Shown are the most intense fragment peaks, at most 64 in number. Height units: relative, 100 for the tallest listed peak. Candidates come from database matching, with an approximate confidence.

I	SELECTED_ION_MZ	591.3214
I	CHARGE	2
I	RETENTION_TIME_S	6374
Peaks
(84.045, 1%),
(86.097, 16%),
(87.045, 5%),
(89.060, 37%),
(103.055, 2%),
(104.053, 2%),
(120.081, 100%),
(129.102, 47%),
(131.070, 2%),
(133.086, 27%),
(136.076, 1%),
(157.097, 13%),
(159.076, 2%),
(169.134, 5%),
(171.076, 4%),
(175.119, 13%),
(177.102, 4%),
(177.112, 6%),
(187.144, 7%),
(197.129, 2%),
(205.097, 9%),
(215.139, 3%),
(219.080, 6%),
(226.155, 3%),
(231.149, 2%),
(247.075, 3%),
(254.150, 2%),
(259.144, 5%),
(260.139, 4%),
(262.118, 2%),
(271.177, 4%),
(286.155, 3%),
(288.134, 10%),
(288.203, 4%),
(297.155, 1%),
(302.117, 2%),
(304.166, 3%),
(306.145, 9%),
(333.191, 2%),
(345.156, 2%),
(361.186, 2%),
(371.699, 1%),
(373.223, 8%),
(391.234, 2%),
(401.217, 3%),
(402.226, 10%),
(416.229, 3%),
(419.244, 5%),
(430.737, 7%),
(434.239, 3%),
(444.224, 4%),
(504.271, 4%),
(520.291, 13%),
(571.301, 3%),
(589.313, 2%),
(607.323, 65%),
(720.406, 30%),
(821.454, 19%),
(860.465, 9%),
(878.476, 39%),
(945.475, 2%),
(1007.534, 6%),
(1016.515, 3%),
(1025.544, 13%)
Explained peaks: y1 +R at 175.119, y2 +I at 288.203, y3 +M at 419.244, y4 +T at 520.291, y5 +S at 607.323, y6 +I at 720.406, y7 +T at 821.454, y8 +G at 878.476, y9 +F at 1025.544, b2 +GV at 157.097, b3 +F at 304.166, b4 +G at 361.186, y2-NH3 at 271.177, y5-H2O at 589.313, y7-H2O(2+) at 402.226, y8-H2O at 860.465, y8-H2O(2+) at 430.737, y9-H2O(2+) at 504.271, b3-H2O at 286.155, b5-H2O at 444.224, a2 at 129.102, a4 at 333.191, GT internal at 159.076, FG-CO internal at 177.102, TI-CO internal at 187.144, TI-H2O internal at 197.129, FG internal at 205.097, TI internal at 215.139, FGT-H2O internal at 288.134, FGT internal at 306.145, Imm-L/I at 86.097, Imm-M at 104.053, Imm-F at 120.081
Best candidate: GVFGTISTMIR (99%)
Modified residues: none; Theoretical neutral mass: 1180.6274 Da; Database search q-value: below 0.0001; Species: Dicentrarchus labrax; Observed mass: 1180.628 Da

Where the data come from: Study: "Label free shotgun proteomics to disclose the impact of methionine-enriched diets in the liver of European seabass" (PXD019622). The sample under study is from Dicentrarchus labrax. Conditions of this sample: material: liver; time: 85 days of feeding. Digest: trypsin. Which instrument? Q Exactive.